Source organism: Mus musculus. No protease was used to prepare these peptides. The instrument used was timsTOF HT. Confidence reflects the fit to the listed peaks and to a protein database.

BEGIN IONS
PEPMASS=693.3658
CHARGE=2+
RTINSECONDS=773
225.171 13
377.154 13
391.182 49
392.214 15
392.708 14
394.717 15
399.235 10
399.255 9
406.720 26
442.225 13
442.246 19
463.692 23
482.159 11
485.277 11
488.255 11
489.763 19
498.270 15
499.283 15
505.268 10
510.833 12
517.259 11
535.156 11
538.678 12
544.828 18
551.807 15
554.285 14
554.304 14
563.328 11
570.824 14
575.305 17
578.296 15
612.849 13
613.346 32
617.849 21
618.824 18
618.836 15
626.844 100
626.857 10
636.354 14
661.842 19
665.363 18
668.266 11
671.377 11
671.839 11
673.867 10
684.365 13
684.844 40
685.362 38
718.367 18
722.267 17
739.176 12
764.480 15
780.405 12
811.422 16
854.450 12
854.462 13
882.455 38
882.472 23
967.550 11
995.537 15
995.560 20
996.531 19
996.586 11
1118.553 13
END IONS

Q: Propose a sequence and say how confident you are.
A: RLEHQFALKED
Confidence: firm

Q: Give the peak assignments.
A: 391.182 y3, 575.305 y5, 399.235 b3, 811.422 b6, 882.455 b7, 995.537 b8, 498.270 b8++, 626.844 b10++, 489.763 b8-NH3++, 854.462 a7, 967.550 a8, 684.365 precursor-H2O++, 684.844 precursor-NH3++